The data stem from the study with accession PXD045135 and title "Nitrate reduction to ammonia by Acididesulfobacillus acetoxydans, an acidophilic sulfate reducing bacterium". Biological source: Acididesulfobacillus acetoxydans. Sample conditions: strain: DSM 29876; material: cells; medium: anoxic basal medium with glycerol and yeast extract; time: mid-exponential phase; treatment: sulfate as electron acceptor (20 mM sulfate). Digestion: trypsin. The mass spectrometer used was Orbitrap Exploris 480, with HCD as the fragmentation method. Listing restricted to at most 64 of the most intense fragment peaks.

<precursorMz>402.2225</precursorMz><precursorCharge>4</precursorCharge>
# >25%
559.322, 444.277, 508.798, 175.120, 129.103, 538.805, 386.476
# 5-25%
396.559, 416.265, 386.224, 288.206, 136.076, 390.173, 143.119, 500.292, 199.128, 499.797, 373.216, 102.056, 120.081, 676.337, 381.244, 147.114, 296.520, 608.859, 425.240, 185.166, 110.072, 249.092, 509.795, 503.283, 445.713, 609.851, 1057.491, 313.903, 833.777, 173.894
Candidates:
#1 M[Oxidation]ELVTESRLDKLR (firm, 99%)
Calculated mass: 1604.8556 Da
Mass error: +3.3 ppm
Intensity explained: 58%
Protein: Aminopeptidase YpdF (DEACI_2490, A0A8S0WGS5)
Protein positions: 1-13
Neutral mass: 1604.861 Da
Order not shown by the fragments: M1-L3, S7-K11
Peak identities: [(559.322, "y9++"), (444.277, "y7++"), (508.798, "y8++"), (175.120, "y1"), (386.476, "parent-CH4SO++++ 13C"), (386.224, "parent-CH4SO++++"), (288.206, "y2"), (390.173, "b3"), (500.292, "y8-NH3++"), (499.797, "y8-H2O++"), (373.216, "y9+++"), (102.056, "immonium E"), (296.520, "y7+++"), (608.859, "y10++"), (425.240, "b4-CH4SO"), (249.092, "a2")]